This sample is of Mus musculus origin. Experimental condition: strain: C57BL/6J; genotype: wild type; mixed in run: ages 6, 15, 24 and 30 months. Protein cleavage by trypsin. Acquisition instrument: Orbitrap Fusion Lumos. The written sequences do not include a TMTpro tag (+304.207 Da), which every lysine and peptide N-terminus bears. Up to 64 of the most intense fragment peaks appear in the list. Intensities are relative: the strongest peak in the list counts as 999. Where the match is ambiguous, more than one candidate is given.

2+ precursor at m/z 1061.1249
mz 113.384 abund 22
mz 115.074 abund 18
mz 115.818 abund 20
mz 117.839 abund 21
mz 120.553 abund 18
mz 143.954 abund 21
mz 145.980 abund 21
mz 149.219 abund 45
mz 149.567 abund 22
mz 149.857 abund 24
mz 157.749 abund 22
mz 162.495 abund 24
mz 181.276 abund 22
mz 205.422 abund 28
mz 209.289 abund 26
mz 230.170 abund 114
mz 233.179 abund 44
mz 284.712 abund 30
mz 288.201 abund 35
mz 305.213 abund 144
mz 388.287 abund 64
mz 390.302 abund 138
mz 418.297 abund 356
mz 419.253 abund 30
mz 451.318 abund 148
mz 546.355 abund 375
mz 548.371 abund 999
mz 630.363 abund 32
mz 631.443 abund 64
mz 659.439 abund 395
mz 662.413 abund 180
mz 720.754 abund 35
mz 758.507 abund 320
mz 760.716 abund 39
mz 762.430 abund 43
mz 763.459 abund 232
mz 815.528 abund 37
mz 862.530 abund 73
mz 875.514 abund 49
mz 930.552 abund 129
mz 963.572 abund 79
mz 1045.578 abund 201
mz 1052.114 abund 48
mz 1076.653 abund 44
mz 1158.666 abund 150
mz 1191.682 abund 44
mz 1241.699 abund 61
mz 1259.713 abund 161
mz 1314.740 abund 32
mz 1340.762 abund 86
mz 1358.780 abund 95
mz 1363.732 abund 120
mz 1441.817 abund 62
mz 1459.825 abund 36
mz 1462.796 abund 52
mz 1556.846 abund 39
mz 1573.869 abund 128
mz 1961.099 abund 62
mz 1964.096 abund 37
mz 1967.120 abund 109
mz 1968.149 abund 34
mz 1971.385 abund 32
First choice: IQIVGDDLTVTNPK
Conf.: firm, 99%
Molecular formula: C82[13C]14H163N19[15N]4O29 | Calculated mass: 2120.2338 Da | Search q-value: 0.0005 | Order not shown by the fragments: none
Peaks accounted for:
548.371 → y2
659.439 → b3
546.355 → b2
418.297 → b1
758.507 → b4
763.459 → y4
1045.578 → b7
662.413 → y3
1259.713 → b9
1158.666 → b8
451.318 → y1
305.213 → cleaved tag
390.302 → a1
930.552 → b6
1573.869 → b12
1363.732 → y10
1358.780 → b10
1340.762 → b10-H2O
963.572 → y6
862.530 → y5
631.443 → a3
1441.817 → b11-H2O
1241.699 → b9-H2O
1462.796 → y11
1052.114 → p-H2O^2+
1191.682 → y8
1076.653 → y7
1556.846 → b12-NH3
815.528 → b5
1459.825 → b11